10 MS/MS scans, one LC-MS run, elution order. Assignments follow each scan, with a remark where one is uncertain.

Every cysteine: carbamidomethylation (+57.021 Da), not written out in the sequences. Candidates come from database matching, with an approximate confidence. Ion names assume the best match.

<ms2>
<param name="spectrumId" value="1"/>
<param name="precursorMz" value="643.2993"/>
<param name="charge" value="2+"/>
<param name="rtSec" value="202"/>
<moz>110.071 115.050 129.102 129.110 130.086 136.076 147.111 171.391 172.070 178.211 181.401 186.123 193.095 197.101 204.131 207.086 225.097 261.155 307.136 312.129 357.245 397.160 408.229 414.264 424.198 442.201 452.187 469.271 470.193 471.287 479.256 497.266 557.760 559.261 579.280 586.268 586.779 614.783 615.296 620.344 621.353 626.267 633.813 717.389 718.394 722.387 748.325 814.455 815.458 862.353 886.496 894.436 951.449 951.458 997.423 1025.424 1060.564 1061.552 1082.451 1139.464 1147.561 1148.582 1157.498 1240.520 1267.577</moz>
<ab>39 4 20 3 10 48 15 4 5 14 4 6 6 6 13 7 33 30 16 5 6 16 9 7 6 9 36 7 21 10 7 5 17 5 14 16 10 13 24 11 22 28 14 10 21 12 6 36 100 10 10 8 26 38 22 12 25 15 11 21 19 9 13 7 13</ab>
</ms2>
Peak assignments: 147.11: y(1), 204.13: y(2), 1082.45: b(8), 1139.46: b(9), 129.10: y(1)-H2O, 130.09: y(1)-NH3, 186.12: y(2)-H2O, 136.08: Y immonium
Candidate sequences:
  KLYVCEECGK | 40%

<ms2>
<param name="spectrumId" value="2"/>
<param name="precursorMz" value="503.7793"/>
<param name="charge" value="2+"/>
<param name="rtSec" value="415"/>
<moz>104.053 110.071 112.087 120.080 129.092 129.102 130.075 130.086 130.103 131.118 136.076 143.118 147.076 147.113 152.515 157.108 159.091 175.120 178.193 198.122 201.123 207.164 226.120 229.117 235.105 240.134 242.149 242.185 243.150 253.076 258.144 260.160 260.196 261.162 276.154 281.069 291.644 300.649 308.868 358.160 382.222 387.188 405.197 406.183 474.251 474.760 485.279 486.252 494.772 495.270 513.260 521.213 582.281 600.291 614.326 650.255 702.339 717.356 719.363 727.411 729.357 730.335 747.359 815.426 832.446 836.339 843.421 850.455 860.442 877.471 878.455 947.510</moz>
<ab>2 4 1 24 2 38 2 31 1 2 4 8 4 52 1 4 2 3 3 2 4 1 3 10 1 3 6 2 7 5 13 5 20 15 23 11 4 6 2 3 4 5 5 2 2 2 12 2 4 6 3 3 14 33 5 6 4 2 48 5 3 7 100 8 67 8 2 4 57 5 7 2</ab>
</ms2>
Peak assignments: 147.11: y(1), 260.20: y(2), 850.46: y(7), 382.22: b(3), 513.26: b(4), 600.29: b(5), 300.65: b(5)++, 747.36: b(6), 860.44: b(7), 129.10: y(1)-H2O, 130.09: y(1)-NH3, 242.19: y(2)-H2O, 582.28: b(5)-H2O, 291.64: b(5)-H2O++, 730.34: b(6)-NH3, 843.42: b(7)-NH3, 719.36: a(6), 832.45: a(7), 494.77: prec-H2O++, 495.27: prec-NH3++, 198.12: internal PQ-CO, 226.12: internal PQ, 104.05: M immonium, 112.09: R-NH3 immonium, 120.08: F immonium
Candidate sequences:
  RPQMSFLK | 90%
Mods: none; Bonds covered: 6 of 7

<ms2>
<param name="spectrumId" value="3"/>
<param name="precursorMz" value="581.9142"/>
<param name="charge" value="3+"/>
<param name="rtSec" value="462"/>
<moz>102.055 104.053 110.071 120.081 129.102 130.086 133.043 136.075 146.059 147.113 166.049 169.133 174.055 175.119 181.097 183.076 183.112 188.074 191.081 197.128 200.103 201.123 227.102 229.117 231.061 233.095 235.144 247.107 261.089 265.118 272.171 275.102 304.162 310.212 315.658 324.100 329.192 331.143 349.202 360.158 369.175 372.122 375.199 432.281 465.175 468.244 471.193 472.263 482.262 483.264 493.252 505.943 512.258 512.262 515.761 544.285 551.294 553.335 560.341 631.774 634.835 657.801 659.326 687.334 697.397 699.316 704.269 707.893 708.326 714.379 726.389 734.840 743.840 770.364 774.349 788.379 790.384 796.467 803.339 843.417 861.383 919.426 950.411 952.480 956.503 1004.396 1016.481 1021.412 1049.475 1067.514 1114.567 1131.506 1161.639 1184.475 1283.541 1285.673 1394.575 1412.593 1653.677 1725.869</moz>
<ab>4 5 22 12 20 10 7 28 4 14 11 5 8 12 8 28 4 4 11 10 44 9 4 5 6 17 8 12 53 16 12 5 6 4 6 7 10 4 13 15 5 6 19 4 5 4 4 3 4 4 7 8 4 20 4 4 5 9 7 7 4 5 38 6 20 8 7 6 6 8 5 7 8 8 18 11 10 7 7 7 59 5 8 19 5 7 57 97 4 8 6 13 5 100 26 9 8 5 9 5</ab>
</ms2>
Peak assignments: no assignments
Candidate sequences: no reliable match
Some peaks fit a peptide that may have been co-isolated: HGQLGHGTLEAELEPR [z=3] - 175.12: y(1), 272.17: y(2), 493.25: b(5), 687.33: b(7), 714.38: y(6), 788.38: b(8), 843.42: y(7), 956.50: y(8), 1114.57: y(10)

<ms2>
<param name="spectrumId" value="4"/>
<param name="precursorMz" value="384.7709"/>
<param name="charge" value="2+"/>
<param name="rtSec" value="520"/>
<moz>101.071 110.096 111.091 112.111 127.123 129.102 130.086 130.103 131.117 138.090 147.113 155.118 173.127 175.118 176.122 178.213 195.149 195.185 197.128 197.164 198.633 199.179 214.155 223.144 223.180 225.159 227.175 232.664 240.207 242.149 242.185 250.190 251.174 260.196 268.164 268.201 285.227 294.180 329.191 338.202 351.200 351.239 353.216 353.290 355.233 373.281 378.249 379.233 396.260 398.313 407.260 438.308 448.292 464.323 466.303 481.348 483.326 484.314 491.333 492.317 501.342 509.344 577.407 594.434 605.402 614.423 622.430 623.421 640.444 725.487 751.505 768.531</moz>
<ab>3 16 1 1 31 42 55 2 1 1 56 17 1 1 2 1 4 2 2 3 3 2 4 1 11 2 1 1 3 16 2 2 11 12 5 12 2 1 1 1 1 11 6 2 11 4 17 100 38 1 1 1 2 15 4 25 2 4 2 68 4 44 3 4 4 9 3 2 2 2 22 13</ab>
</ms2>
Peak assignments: no assignments
Candidate sequences: unassigned

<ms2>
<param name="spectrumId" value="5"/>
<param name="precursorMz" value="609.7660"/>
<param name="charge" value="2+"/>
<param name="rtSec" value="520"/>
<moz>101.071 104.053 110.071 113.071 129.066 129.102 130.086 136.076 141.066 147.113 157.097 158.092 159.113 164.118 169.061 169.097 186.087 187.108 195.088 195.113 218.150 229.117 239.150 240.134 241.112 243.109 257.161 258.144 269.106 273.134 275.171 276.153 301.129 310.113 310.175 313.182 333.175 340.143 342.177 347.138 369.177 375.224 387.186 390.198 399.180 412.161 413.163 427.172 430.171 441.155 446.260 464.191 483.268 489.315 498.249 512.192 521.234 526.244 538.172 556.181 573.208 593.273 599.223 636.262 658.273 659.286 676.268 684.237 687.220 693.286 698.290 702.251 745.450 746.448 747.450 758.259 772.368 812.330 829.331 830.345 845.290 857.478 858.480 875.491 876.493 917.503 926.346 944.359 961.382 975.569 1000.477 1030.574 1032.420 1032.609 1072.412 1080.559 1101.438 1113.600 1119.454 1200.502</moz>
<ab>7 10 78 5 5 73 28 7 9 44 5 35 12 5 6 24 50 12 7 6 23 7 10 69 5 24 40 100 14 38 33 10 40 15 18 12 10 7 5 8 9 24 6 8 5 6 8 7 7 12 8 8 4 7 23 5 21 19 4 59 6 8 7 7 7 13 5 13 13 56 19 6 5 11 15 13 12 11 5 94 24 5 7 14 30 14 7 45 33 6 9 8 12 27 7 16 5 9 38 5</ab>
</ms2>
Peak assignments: no assignments
Candidate sequences: unidentified

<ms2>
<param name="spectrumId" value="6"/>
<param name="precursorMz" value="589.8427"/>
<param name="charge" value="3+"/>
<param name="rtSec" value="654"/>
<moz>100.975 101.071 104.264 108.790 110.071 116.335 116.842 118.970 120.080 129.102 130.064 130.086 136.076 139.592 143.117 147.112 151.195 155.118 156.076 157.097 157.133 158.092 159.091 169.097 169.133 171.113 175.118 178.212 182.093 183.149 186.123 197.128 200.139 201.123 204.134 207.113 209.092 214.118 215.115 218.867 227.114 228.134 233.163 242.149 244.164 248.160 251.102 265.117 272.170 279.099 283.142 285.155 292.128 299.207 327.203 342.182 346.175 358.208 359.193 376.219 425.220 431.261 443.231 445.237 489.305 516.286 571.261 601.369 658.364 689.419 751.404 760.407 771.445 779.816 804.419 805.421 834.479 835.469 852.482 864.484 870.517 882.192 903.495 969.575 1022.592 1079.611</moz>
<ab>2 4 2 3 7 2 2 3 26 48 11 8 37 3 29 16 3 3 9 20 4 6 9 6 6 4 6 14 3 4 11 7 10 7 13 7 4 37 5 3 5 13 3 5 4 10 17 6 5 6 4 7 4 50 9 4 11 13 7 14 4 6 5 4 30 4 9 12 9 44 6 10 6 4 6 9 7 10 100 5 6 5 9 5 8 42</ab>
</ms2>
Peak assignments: no assignments
Candidate sequences: no peptide assigned

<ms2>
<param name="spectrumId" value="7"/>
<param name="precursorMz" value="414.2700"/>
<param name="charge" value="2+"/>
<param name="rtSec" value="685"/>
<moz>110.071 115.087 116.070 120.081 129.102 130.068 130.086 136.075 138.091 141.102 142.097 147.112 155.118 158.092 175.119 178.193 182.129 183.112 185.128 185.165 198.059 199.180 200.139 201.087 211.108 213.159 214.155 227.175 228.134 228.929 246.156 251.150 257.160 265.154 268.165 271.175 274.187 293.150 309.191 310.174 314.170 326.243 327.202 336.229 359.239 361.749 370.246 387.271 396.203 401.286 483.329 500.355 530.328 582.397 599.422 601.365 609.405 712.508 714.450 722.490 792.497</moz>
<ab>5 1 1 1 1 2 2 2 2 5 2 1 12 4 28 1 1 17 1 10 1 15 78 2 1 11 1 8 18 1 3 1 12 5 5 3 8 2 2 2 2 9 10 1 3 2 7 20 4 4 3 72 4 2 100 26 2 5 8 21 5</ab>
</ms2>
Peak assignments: no assignments
Candidate sequences: unknown

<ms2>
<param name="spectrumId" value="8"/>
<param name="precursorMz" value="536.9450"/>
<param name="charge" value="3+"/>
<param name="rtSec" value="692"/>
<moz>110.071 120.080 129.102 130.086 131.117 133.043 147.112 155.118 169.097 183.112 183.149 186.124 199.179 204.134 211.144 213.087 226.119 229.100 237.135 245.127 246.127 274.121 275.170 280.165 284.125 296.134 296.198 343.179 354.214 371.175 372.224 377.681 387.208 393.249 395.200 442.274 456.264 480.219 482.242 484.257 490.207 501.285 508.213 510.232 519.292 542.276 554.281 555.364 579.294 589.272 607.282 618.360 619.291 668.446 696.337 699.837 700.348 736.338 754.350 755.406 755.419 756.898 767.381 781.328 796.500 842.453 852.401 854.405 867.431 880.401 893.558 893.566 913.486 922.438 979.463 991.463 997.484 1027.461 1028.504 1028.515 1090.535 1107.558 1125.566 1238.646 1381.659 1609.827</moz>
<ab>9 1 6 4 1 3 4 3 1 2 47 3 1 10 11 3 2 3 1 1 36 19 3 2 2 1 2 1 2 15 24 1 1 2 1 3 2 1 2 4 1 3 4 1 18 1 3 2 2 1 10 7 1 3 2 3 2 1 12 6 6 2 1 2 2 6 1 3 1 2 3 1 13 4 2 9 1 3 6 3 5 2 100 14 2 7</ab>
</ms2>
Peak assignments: 147.11: y(1), 204.13: y(2), 275.17: y(3), 372.22: y(4), 519.29: y(5), 618.36: y(6), 755.42: y(7), 842.45: y(8), 913.49: y(9), 1028.52: y(10), 1125.57: y(11), 1238.65: y(12), 699.84: y(13)++, 211.14: b(2), 371.18: b(3), 484.26: b(4), 696.34: b(6), 767.38: b(7), 854.41: b(8), 991.46: b(9), 1090.54: b(10), 129.10: y(1)-H2O, 130.09: y(1)-NH3, 186.12: y(2)-H2O, 354.21: y(4)-H2O, 1107.56: y(11)-H2O, 554.28: y(11)-H2O++, 1381.66: y(13)-NH3, 183.15: a(2), 343.18: a(3), 456.26: a(4), 169.10: internal PA, 213.09: internal PD, 226.12: internal PAG, 237.14: internal HV, 245.13: internal FP, 246.13: internal IC-CO, 274.12: internal IC, 284.13: internal PDA, 296.13: internal ASH, 387.21: internal ICL, 395.20: internal ASHV, 508.21: internal PDASH, 607.28: internal PDASHV, 110.07: H immonium, 120.08: F immonium, 133.04: C(cam) immonium
Candidate sequences:
  PICLPDASHVFPAGK | 90%
Mods: only the fixed ones; Bonds covered: 13 of 14

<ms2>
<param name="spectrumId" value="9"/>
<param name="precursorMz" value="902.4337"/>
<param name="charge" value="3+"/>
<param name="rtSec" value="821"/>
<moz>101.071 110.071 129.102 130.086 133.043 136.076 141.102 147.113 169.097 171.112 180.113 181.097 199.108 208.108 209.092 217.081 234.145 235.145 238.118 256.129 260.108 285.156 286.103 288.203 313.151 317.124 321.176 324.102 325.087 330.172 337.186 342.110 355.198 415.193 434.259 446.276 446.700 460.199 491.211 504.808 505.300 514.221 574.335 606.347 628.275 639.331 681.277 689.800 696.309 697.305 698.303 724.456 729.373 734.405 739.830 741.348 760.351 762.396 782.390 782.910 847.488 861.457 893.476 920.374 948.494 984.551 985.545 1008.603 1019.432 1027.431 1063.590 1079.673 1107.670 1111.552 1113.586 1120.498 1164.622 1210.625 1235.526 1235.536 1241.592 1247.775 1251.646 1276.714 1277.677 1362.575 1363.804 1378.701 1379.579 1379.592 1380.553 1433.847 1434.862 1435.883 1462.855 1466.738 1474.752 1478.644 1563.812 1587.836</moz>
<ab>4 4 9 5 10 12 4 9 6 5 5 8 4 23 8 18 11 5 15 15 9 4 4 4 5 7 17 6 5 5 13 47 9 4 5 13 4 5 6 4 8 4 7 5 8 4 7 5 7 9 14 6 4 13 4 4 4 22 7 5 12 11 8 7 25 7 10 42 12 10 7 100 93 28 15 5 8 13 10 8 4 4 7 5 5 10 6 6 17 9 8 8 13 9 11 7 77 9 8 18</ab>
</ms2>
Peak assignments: no assignments
Candidate sequences: no confident match

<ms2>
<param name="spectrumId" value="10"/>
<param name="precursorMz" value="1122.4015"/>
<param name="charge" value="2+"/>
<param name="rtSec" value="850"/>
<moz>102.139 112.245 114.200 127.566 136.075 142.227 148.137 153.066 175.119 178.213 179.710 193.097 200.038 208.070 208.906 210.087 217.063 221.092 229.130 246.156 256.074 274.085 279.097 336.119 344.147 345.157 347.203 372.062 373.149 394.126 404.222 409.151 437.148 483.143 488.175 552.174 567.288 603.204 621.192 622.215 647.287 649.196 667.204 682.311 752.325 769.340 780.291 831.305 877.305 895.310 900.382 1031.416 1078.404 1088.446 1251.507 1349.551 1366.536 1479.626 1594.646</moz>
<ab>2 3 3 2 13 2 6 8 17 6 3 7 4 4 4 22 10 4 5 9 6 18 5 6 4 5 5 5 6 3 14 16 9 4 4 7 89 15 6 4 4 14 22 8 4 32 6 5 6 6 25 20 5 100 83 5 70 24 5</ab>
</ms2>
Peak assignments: no assignments
Candidate sequences: not identified

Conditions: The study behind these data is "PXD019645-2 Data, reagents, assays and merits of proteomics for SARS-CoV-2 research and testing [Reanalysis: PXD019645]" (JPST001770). Peptides were produced with trypsin as the protease. Data acquired on Orbitrap Fusion Lumos.